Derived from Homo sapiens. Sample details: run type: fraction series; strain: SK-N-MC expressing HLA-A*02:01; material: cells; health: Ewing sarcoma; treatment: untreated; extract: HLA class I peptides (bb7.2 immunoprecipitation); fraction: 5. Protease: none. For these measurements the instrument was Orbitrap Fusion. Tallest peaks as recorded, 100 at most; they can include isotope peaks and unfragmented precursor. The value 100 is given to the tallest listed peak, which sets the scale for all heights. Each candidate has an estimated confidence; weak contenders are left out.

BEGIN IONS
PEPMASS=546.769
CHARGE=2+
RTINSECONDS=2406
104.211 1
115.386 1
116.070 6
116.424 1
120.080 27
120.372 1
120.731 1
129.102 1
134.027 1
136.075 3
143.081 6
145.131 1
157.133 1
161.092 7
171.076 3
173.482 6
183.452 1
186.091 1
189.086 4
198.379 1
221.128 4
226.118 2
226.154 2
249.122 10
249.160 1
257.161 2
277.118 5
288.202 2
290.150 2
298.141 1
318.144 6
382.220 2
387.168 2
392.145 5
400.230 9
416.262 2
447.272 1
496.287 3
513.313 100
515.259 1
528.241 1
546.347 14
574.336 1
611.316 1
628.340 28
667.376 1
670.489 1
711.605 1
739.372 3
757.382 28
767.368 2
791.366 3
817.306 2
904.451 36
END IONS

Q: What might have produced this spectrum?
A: STFEDPQRL
Est. probability: 99%

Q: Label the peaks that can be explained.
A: 288.202: y2; 416.262: y3; 513.313: y4; 257.161: y4++; 628.340: y5; 757.382: y6; 904.451: y7; 189.086: b2; 496.287: y4-NH3; 611.316: y5-NH3; 739.372: y6-H2O; 171.076: b2-H2O; 318.144: b3-H2O; 161.092: a2; 221.128: internal TF-CO; 226.118: internal PQ; 249.122: internal TF; 277.118: internal FE; 382.220: internal PQR; 392.145: internal FED; 120.080: immonium F

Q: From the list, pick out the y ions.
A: y2, y3, y4, y5, y6 and y7.